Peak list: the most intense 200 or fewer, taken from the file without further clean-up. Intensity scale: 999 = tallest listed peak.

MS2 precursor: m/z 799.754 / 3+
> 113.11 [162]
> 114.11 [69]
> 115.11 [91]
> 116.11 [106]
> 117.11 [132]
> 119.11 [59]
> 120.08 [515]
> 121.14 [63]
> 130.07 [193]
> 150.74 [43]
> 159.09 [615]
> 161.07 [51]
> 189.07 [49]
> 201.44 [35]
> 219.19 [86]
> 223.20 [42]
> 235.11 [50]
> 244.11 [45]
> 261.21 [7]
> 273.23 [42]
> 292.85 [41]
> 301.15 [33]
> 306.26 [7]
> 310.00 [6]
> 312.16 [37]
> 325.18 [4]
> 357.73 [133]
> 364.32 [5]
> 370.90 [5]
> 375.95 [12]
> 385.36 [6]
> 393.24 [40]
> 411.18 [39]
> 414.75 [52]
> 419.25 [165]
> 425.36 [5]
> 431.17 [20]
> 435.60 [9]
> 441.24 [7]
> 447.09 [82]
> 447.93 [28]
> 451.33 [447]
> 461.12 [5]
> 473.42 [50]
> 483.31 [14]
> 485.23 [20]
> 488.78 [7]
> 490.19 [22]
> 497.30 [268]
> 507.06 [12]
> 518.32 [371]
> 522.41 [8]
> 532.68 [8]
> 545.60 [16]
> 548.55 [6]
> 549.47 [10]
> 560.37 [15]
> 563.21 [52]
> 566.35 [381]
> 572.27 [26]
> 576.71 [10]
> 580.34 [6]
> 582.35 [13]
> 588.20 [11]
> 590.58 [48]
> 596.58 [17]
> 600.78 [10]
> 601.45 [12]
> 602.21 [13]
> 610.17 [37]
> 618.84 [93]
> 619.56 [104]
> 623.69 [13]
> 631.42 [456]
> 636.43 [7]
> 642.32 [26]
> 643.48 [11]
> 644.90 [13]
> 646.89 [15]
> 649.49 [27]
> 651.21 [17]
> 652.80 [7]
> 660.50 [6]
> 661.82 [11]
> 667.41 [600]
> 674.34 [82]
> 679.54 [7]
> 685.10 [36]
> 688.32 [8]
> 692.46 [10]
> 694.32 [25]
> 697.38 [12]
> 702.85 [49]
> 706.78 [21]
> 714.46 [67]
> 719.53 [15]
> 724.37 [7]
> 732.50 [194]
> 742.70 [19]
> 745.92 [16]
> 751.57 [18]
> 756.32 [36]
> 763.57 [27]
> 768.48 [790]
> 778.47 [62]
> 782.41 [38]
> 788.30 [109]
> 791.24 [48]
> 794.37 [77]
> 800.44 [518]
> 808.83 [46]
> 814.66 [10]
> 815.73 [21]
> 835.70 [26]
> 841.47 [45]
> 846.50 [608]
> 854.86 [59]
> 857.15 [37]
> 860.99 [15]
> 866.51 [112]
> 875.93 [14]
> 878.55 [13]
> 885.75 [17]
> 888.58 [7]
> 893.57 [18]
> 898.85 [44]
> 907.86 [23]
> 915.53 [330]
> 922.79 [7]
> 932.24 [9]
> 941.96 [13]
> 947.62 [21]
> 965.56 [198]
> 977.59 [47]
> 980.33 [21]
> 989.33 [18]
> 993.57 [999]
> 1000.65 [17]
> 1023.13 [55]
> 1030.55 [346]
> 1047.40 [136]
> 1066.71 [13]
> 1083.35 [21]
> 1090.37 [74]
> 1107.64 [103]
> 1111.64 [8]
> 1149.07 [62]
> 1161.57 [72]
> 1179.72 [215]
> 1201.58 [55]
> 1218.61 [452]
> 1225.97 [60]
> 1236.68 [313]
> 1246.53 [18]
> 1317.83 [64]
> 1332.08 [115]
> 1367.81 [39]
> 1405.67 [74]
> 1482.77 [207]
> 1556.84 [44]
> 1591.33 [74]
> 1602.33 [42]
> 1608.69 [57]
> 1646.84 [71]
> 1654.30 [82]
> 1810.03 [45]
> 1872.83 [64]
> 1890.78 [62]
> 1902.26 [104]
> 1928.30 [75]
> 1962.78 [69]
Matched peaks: 451.33 y1 +K[+304.2054] | 566.35 y2 +D | 667.41 y3 +T | 768.48 y4 +T | 915.53 y5 +F | 1030.55 y6 +D | 1161.57 y7 +M | 1218.61 y8 +G | 702.85 y9(2+) +W | 419.25 b1 +[+304.2054]-N | 518.32 b2 +V | 631.42 b3 +L | 732.50 b4 +T | 846.50 b5 +N | 993.57 b6 +F | 497.30 b6(2+) | 1179.72 b7 +W | 590.58 b7(2+) | 1236.68 b8 +G | 618.84 b8(2+) | 1367.81 b9 +M | 1482.77 b10 +D | 649.49 y3-H2O | 1201.58 y8-NH3 | 714.46 b4-H2O | 159.09 W immonium
Best hit: [+304.2054]-NVLTNFWGMDFTTDK[+304.2054], 0.90
Elemental formula: C95[13C]14H165N25[15N]2O31S
Theoretical neutral mass: 2396.2296 Da
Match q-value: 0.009
Stretches of unproven order: none

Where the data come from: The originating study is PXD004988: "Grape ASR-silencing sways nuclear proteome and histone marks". Sample from Vitis vinifera. Sample conditions: strain: 41B embryogenic cell line; material: nuclei of embryogenic suspension cells; medium: half-strength MS medium with glycerol, maltose and naphthoxyacetic acid; extract: NaCl fraction (nucleosolic proteins); itraq mix: wild type (4 channels) and VvMSA-RNAi (4 channels). Digestion enzyme: trypsin. Acquired on LTQ Orbitrap Velos. Fragment m/z values are accurate only to about 0.5.